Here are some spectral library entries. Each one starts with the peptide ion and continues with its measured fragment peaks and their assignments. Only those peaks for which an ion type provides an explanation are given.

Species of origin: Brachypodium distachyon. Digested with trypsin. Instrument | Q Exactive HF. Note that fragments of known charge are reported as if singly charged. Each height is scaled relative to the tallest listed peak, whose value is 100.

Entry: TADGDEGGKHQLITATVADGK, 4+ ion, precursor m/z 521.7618
110.071: 16% (H immonium); 129.102: 53% (y1-H2O); 130.087: 5% (y1-NH3);
145.097: 100% (a2); 147.112: 17% (y1); 155.082: 6% (b2-H2O);
159.077: 3% (int AD-CO); 171.113: 4% (int VA); 173.055: 7% (int DG);
173.092: 45% (b2); 173.128: 9% (int TV-CO); 183.111: 4% (int TV-H2O);
186.124: 8% (y2-H2O); 187.071: 7% (int AD); 187.108: 10% (y2-NH3);
201.124: 8% (int TV); 204.135: 29% (y2); 245.079: 3% (int DE);
288.084: 9% (int DGD); 288.118: 5% (b3); 319.161: 13% (y3);
372.186: 5% (y4-H2O); 390.198: 33% (y4); 489.267: 15% (y5);
590.315: 24% (y6); 661.358: 15% (y7); 762.398: 45% (y8);
875.476: 6% (y9)
How sure: high, 99%